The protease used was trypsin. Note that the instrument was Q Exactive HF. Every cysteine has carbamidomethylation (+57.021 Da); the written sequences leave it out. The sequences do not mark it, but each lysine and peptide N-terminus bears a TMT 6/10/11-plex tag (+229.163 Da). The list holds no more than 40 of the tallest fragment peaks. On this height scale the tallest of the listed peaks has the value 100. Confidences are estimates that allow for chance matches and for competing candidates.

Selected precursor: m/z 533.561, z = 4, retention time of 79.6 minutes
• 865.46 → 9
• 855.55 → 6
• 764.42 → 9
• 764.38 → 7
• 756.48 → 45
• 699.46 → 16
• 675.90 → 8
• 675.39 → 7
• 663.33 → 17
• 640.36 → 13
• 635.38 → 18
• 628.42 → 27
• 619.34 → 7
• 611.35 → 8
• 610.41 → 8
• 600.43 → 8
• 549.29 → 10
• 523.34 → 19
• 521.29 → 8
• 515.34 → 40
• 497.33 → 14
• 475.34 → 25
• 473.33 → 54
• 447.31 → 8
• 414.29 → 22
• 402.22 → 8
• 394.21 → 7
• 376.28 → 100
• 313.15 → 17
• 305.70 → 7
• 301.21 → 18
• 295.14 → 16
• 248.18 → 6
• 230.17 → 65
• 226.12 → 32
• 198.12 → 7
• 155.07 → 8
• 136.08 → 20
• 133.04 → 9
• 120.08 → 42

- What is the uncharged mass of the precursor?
  It is 2130.215 Da, since (m/z − 1.00728) × 4 gives that value.

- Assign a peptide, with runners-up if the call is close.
  AITIAGVPQSVTECVK, firm, 99%

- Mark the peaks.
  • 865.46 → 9 y5+
• 855.55 → 6 b7+
• 764.42 → 9 y4+
• 764.38 → 7 ?
• 756.48 → 45 b6+
• 699.46 → 16 b5+
• 675.90 → 8 ?
• 675.39 → 7 ?
• 663.33 → 17 ?
• 640.36 → 13 ?
• 635.38 → 18 y3+
• 628.42 → 27 b4+
• 619.34 → 7 ?
• 611.35 → 8 ?
• 610.41 → 8 b4-H2O+
• 600.43 → 8 a4+
• 549.29 → 10 ?
• 523.34 → 19 ?
• 521.29 → 8 ?
• 515.34 → 40 b3+
• 497.33 → 14 b3-H2O+
• 475.34 → 25 y2+
• 473.33 → 54 ?
• 447.31 → 8 ?
• 414.29 → 22 b2+
• 402.22 → 8 ?
• 394.21 → 7 ?
• 376.28 → 100 y1+
• 313.15 → 17 int PQS
• 305.70 → 7 ?
• 301.21 → 18 b1+
• 295.14 → 16 int PQS-H2O
• 248.18 → 6 ?
• 230.17 → 65 intact tag
• 226.12 → 32 int PQ
• 198.12 → 7 int PQ-CO
• 155.07 → 8 ?
• 136.08 → 20 ?
• 133.04 → 9 Imm-C(cam)
• 120.08 → 42 ?

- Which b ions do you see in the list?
  b1, b2, b3, b4, b5, b6 and b7.

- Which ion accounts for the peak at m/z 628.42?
  m/z 628.42 is b4+: the first 4 residues (AITI), charge 1+.

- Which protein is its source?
  Poly(rC)-binding protein 1 (Pcbp1, P60335), residues 145 to 160.

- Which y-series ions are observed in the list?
  y1, y2, y3, y4 and y5.